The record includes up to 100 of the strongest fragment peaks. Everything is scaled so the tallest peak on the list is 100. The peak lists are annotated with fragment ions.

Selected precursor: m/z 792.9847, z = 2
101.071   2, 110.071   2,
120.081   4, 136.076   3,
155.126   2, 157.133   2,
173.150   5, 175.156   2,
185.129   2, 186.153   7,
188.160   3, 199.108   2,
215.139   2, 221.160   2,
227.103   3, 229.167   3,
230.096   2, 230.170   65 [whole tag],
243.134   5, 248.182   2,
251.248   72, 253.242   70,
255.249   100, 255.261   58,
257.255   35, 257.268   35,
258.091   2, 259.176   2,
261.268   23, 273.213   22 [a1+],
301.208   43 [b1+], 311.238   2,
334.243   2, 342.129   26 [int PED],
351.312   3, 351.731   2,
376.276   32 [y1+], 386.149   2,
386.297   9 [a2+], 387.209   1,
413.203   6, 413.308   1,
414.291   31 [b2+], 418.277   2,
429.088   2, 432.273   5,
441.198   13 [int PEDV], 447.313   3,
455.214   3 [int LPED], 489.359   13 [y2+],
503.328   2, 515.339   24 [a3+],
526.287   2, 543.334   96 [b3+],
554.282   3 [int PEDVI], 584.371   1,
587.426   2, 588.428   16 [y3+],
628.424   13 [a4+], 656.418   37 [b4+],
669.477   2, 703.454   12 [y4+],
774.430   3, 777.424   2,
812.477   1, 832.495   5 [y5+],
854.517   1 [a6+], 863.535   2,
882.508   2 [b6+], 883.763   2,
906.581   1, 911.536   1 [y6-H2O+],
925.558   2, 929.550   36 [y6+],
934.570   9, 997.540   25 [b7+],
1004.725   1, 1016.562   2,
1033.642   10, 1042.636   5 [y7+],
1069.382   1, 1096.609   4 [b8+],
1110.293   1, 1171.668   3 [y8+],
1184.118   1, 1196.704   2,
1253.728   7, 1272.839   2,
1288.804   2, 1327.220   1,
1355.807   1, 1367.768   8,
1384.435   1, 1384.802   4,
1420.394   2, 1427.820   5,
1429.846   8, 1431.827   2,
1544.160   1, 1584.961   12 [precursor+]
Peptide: [TMT6plex]-ALELPEDVIK[TMT6plex]
Conf.: high, 99%
Calculated mass: 1583.9540 Da; Share of listed intensity explained: 49%; Bonds covered: 9 of 9; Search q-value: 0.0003; Source protein: Fatty acid-binding protein, liver-type (A0A3Q2GN34); Species: Cyprinodon variegatus; Neutral mass: 1583.955 Da
Likely also present: [TMT6plex]-K[TMT6plex]FEAVYGNQFTPC[Carbamidomethyl]QLLLDHAK[TMT6plex]/4 at m/z 792.44, with 447.313 y2+, 584.371 y3+, 812.477 y5+, 863.535 b3+, 934.570 b4+, 1033.642 b5+, 1196.704 b6+, 1253.728 b7+, 1367.768 b8+

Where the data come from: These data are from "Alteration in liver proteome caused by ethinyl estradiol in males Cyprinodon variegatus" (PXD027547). The material is from Cyprinodon variegatus. Conditions of this sample: run type: fraction series; material: liver; sex: male; TMT mix: 5 ethinyl estradiol 100 ng/L pools and 5 solvent control (DMSO) pools; time: 7 days exposure. The digestion used trypsin. Spectrometer: LTQ Orbitrap Elite.